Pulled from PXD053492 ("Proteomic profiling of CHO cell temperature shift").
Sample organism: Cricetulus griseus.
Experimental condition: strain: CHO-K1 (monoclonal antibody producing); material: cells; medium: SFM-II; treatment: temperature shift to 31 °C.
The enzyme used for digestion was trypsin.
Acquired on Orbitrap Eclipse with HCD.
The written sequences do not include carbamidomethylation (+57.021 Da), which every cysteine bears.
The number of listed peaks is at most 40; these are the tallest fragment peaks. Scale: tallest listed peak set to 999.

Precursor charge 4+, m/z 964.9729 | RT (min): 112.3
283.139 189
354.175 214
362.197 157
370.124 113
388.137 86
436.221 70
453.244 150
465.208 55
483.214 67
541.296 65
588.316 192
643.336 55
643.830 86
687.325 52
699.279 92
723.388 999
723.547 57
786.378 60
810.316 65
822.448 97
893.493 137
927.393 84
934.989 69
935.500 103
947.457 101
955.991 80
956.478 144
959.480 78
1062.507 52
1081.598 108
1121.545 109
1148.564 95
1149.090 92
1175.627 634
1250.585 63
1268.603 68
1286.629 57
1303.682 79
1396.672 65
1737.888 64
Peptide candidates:
1) EEELDTEVLEVFQPTHEWQTLQPGQAVPAGSHVR (prob. 0.60)
Annotated peaks: 283.139 -> internal QPG, 354.175 -> internal PGQA, 362.197 -> y7^2, 370.124 -> b3-H2O, 388.137 -> b3, 453.244 -> internal PGQAV, 465.208 -> internal PTHE, 588.316 -> y12^2, 643.336 -> y13-H2O^2, 643.830 -> y13-NH3^2, 699.279 -> b6-H2O, 723.388 -> y7, 822.448 -> y8, 893.493 -> y9, 927.393 -> b8-H2O, 1175.627 -> y12, 1303.682 -> y13